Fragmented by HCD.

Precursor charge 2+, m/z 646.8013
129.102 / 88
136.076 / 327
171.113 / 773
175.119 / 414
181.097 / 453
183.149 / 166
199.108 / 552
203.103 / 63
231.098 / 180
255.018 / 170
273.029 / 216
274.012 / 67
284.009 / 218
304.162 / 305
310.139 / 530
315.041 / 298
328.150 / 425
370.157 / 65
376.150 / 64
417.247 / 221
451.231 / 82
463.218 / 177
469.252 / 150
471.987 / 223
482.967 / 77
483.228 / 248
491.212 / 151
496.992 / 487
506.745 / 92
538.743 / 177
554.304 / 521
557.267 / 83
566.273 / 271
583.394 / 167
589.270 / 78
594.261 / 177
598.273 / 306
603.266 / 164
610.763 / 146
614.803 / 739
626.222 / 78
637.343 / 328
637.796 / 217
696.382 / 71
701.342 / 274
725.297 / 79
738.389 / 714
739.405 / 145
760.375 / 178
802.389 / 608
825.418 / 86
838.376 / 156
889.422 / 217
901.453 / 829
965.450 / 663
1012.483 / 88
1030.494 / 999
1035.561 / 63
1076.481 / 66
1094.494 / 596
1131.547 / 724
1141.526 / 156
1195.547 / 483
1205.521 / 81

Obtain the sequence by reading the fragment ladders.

The neutral mass of the precursor (m/z 646.8013, 2+) is 1291.588 Da.

From a start of water plus a proton (19.018), the y ions read from the C-terminal end:
y1 175.119: +156.101 = R
y2 304.162: +129.043 = E
y3 417.247: +113.085 = L/I
y4 554.304: +137.057 = H
y5 701.342: +147.038 = M(+15.99)
y6 802.389: +101.047 = T
y7 965.450: +163.061 = Y
y8 1094.494: +129.044 = E
y9 1195.547: +101.053 = T
Remainder from the last y ion to MH+: 97.05 = P

b series read N-terminus first; origin at a proton (1.007):
b2 199.108: +198.101 = a gap that may be P + T (this step gives no order)
b3 328.150: +129.042 = E
b4 491.212: +163.062 = Y

We match the spectrum to PTEYTM(ox)HIER, calculated mass 1291.587 Da. The masses do not tell L from I, so that choice is not read from the ladders.

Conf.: near certain, 99%
Fragment annotation: 136.076 = imm Y | 171.113 = a2 | 175.119 = y1 | 181.097 = b2-H2O | 199.108 = b2 | 203.103 = internal-TE-CO | 231.098 = internal-TE | 304.162 = y2 | 310.139 = b3-H2O | 328.150 = b3 | 417.247 = y3 | 451.231 = y7-CH4SO++ | 463.218 = a4 | 483.228 = y7++ | 491.212 = b4 | 538.743 = y8-H2O++ | 554.304 = y4 | 566.273 = y9-CH4SO++ | 589.270 = y9-H2O++ | 598.273 = y9++ | 614.803 = parent-CH4SO++ | 637.343 = y5-CH4SO | 637.796 = parent-H2O++ | 701.342 = y5 | 738.389 = y6-CH4SO | 802.389 = y6 | 901.453 = y7-CH4SO | 965.450 = y7 | 1030.494 = y8-CH4SO | 1076.481 = y8-H2O | 1094.494 = y8 | 1131.547 = y9-CH4SO | 1195.547 = y9